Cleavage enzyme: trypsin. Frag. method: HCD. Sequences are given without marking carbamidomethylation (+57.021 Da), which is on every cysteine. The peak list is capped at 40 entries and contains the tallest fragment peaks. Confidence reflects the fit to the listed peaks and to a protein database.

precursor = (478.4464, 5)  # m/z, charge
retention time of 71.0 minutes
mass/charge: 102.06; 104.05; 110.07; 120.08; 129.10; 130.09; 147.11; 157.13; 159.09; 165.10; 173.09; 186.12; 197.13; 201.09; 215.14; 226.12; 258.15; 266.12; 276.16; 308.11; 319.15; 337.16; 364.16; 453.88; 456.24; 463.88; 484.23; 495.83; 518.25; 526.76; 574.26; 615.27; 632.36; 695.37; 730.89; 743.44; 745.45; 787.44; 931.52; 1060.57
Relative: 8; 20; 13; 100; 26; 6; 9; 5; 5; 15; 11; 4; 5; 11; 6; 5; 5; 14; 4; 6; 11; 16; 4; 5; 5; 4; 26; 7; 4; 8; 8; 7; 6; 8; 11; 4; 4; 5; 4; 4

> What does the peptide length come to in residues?
20 residues in total.

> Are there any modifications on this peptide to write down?
None.

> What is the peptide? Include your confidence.
#1 HQAFMAELASNKEWLDKIEK (very strong, 99%)

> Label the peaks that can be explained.
- 102.06: imm(E)
- 104.05: imm(M)
- 110.07: imm(H)
- 120.08: imm(F)
- 129.10: y_1-H2O
- 130.09: y_1-NH3
- 147.11: y_1
- 159.09: imm(W)
- 173.09: internal-AE-CO
- 201.09: internal-AE
- 258.15: y_2-H2O
- 266.12: b_2
- 276.16: y_2
- 319.15: b_3-H2O
- 337.16: b_3
- 456.24: a_4
- 484.23: b_4
- 615.27: b_5
- 632.36: y_5
- 695.37: y_11^2
- 730.89: y_12^2
- 745.45: y_6
- 787.44: y_13^2
- 931.52: y_7
- 1060.57: y_8

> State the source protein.
Spectrin beta chain, non-erythrocytic 1 (SPTBN1, Q01082), residues 1316 to 1335.

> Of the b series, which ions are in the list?
b2, b3, b4 and b5.

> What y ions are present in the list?
y1, y2, y5, y6, y7, y8, y11, y12 and y13.

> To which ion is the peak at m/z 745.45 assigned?
Assignment for m/z 745.45: y_6, i.e. the last 6 residues (LDKIEK), charge 1+.